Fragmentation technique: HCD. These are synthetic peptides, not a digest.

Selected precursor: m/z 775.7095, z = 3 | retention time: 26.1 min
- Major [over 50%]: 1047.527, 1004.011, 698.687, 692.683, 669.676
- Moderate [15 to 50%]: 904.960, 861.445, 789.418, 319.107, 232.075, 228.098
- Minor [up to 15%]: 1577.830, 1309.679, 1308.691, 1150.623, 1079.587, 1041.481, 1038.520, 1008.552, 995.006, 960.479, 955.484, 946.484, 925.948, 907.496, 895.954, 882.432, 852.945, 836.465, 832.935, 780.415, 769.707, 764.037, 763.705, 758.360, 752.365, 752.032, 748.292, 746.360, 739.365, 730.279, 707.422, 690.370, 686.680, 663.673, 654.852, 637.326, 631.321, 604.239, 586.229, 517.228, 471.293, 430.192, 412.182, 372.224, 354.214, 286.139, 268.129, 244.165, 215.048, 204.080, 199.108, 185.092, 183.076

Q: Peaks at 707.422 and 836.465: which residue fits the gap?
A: The spacing comes out at 129.043. That corresponds to glutamate (E), residue mass 129.043.

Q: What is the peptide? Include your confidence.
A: {"AC(cam)SPTSGSPTAGTAATAEHVVQPK": "confident, 99%"}

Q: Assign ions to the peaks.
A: y21++ 1004.011; y21+++ 669.676; y22+++ 698.687; y22++ 1047.527; y16++ 789.418; b2 232.075; y18++ 861.445; y19++ 904.960; b3 319.107; y20++ 955.484; precursor-H2O+++ 769.707; y17++ 832.935; y2 244.165; y21-H2O++ 995.006; a2 204.080; y22-H2O++ 1038.520; y23+++ 13C 752.365; b8 748.292; y3 372.224; y23+++ 752.032; y9 1008.552; internal PTSGS 430.192; y13 1308.691; b6-H2O 586.229; b6 604.239; y13++ 654.852; y10 1079.587; y6 707.422; y19-H2O++ 895.954; y11 1150.623; b8-H2O 730.279; internal SPT 286.139; y4 471.293; internal PT 199.108; y7 836.465; y14++ 690.370; internal SPT-H2O 268.129; y16-H2O++ 780.415; y20-H2O++ 946.484; b22++ 1041.481; y6++ 354.214; y16 1577.830; y8 907.496; internal SP 185.092